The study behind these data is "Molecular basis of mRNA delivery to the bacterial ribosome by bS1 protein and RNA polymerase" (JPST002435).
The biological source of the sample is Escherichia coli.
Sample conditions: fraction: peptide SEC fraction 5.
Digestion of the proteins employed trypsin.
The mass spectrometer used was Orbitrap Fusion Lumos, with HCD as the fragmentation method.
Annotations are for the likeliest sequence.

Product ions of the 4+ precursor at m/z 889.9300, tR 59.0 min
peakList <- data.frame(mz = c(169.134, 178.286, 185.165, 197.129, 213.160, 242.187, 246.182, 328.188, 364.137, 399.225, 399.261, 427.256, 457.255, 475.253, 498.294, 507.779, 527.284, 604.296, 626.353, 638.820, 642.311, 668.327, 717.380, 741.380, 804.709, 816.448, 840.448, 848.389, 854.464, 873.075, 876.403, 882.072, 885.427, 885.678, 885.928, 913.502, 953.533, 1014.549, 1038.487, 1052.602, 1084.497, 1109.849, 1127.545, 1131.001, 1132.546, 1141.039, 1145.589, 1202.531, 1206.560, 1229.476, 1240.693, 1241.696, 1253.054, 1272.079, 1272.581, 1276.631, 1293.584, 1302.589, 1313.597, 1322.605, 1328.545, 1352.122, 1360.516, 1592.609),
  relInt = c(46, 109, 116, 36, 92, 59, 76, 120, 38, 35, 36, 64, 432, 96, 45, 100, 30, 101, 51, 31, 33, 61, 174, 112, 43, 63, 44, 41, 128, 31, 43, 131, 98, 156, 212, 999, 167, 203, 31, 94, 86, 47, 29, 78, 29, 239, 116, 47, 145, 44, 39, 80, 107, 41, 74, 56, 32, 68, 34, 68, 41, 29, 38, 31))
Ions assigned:
PV-28 internal: 169.134
a2: 185.165
PV internal: 197.129
b2: 213.160
y2: 246.182
b3: 328.188
MMT internal: 364.137
VIEG internal: 399.225
a4: 399.261
b4: 427.256
y9^2: 457.255
y5: 475.253
b5: 498.294
y10^2: 507.779
y6: 604.296
b6: 626.353
y12^2: 638.820
y7: 717.380
b7: 741.380
y8: 816.448
b8: 854.464
prec-18^4: 885.427
prec-17^4: 885.678
prec-17^4 M+1: 885.928
y9: 913.502
b9: 953.533
y10: 1014.549
b10: 1052.602
b20^2: 1084.497
y21^2: 1131.001
b21^2: 1141.039
y11: 1145.589
y22^2: 1202.531
b22^2: 1206.560
y23^2: 1253.054
b23^2: 1272.079
b23^2 M+1: 1272.581
y12: 1276.631
y24-18^2: 1293.584
y24^2: 1302.589
b24-18^2: 1313.597
b24^2: 1322.605
y25^2: 1352.122
Proposed sequence: LVDVAQDLVVTE[Methyl]DDC[Carbamidomethyl]GTHEGIMMTPVIEGGDVK 0.75; or LVDVAQDLVVTEDDC[Carbamidomethyl]GTHE[Methyl]GIMMTPVIEGGDVK 0.05; or none of these 0.20
Localization is not certain.